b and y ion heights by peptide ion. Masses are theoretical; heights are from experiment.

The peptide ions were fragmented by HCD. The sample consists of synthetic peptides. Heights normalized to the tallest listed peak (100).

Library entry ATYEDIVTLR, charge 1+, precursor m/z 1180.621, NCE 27
175.119	23	y1
288.203	3	y2
389.251	5	y3
488.319	8	y4
580.225	10	b5
601.403	100	y5
693.309	13	b6
716.430	19	y6
792.377	8	b7
893.425	4	b8

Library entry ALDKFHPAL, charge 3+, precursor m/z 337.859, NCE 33
132.102	47	y1
185.128	31	b2
203.139	16	y2
300.155	5	b3
300.192	57	y3
356.692	14	b6(2+)
405.219	5	b7(2+)
414.224	9	y7(2+)
428.250	9	b4
437.251	6	y4
575.319	26	b5
584.319	4	y5
712.378	100	b6
809.430	3	b7
827.441	9	y7

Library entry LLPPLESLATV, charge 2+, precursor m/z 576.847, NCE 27
118.086	61	y1
219.134	100	y2
227.175	68	b2
750.440	18	b7
863.524	22	b8
926.519	68	y9
934.561	38	b9

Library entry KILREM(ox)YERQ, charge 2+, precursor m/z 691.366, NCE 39
147.076	100	y1
242.186	22	b2
303.178	67	y2
511.371	31	b4
618.332	30	b9(2+)
640.414	19	b5